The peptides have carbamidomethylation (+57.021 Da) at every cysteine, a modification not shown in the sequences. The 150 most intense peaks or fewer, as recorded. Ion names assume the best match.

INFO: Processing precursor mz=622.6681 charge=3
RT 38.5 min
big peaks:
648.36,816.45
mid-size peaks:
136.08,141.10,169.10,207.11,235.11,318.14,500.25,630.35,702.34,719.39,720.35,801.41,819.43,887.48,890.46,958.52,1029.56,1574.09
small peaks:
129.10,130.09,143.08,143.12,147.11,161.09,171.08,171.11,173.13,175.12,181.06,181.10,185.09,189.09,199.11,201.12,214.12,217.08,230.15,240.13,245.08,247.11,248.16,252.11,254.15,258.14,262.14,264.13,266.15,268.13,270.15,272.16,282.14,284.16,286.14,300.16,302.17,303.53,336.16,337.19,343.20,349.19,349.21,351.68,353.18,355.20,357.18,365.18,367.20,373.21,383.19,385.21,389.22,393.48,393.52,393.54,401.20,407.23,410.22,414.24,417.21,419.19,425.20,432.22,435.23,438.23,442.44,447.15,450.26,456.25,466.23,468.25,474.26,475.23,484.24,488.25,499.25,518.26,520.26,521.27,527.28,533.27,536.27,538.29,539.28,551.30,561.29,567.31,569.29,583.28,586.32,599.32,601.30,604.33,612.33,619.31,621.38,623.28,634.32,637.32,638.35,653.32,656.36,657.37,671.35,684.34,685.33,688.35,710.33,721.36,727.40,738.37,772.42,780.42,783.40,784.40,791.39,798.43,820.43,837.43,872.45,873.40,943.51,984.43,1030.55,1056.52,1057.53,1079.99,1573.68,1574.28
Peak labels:
| m/z | ion |
|---|---|
| 129.10 | y1-H2O |
| 130.09 | y1-NH3 |
| 136.08 | immonium Y |
| 141.10 | int(AP-CO) |
| 143.08 | int(AA) |
| 143.12 | int(VA-CO) |
| 147.11 | y1 |
| 169.10 | int(AP) |
| 171.11 | int(VA) |
| 173.13 | int(TV-CO) |
| 181.10 | int(PT-H2O) |
| 199.11 | int(PT) |
| 201.12 | int(TV) |
| 207.11 | a2 |
| 214.12 | int(AAA) |
| 230.15 | y2-H2O |
| 235.11 | b2 |
| 240.13 | int(AAP) |
| 248.16 | y2 |
| 254.15 | int(ATV-H2O) |
| 266.15 | int(PAP) |
| 270.15 | int(APT) |
| 272.16 | int(ATV) |
| 282.14 | int(PTT-H2O) |
| 284.16 | int(TVT-H2O) |
| 300.16 | int(PTT) |
| 302.17 | int(TVT) |
| 318.14 | b3-H2O |
| 336.16 | b3 |
| 337.19 | int(APAP) |
| 343.20 | int(TVAA) |
| 349.21 | y3 |
| 367.20 | int(PAPT) |
| 373.21 | int(ATVT) |
| 401.20 | int(PTTT) |
| 407.23 | a4 |
| 417.21 | b4-H2O |
| 435.23 | b4 |
| 450.26 | y4 |
| 468.25 | int(PAPTT) |
| 518.26 | b5-H2O |
| 536.27 | b5 |
| 551.30 | y5 |
| 569.29 | int(PAPTTT) |
| 619.31 | b6-H2O |
| 630.35 | y6-H2O |
| 637.32 | b6 |
| 648.36 | y6 |
| 719.39 | y7 |
| 738.37 | b7 |
| 798.43 | y8-H2O |
| 816.45 | y8 |
| 819.43 | b8-H2O |
| 820.43 | b8-H2O 13C |
| 837.43 | b8 |
| 887.48 | y9 |
| 890.46 | b9-H2O |
| 958.52 | y10 |
| 1029.56 | y11 |
| 1030.55 | y11 13C |
Peptide call: YATVTTTVAAAPAPTTTTK (prob. 0.99)
Modifications: none
Theoretical neutral mass: 1864.9782 Da
Explained intensity: 71%
Bonds covered: 17 of 18
Observed mass: 1864.982 Da
Stretches of unproven order: Y1-A2

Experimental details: Species: Schistosoma mansoni. Experimental condition: material: esophageal fragment; time: adult, 45 days after mouse infection. The digestion used trypsin.